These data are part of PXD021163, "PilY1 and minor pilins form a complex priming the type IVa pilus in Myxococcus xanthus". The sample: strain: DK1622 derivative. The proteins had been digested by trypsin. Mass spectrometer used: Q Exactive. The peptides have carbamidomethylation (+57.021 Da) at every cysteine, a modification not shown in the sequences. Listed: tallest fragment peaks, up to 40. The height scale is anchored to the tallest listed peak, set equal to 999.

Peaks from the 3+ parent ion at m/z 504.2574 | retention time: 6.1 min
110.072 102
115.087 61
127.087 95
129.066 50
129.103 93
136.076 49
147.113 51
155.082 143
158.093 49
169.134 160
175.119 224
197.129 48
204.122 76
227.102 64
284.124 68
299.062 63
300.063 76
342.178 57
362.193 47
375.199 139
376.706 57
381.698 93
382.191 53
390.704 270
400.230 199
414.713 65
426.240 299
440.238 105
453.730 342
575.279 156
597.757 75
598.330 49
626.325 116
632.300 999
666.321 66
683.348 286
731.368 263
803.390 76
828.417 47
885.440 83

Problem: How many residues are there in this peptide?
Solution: The peptide is 14 residues long.

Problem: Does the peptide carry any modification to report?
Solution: No, none to report.

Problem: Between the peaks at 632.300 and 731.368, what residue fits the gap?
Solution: Gap 99.068: valine (V), residue mass 99.068.

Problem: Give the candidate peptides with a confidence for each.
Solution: KRDPEGPVGAEAER 99%

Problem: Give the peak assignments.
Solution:
ion	m/z
internal-GP-CO	127.09
internal-GA	129.07
internal-GP	155.08
y1-NH3	158.09
internal-PV-CO	169.13
y1	175.12
internal-PV	197.13
internal-PE	227.10
internal-PEG	284.12
b6(2+)	342.18
y3	375.20
b7-H2O(2+)	381.70
b7-NH3(2+)	382.19
b7(2+)	390.70
b3	400.23
y8(2+)	414.71
b8(2+)	440.24
y5	575.28
a5	598.33
b5	626.33
y6	632.30
b6-NH3	666.32
b6	683.35
y7	731.37
y8	828.42
y9	885.44

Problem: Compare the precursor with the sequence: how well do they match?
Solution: The m/z calculates to 504.2585, so the error is -2.1 ppm.

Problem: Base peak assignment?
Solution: At m/z 632.300 the ion is y6, which denotes the last 6 residues (GAEAER), charge 1+.

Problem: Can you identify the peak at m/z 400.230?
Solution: The peak at m/z 400.230 is assigned to b3, which represents the first 3 residues (KRD), charge 1+.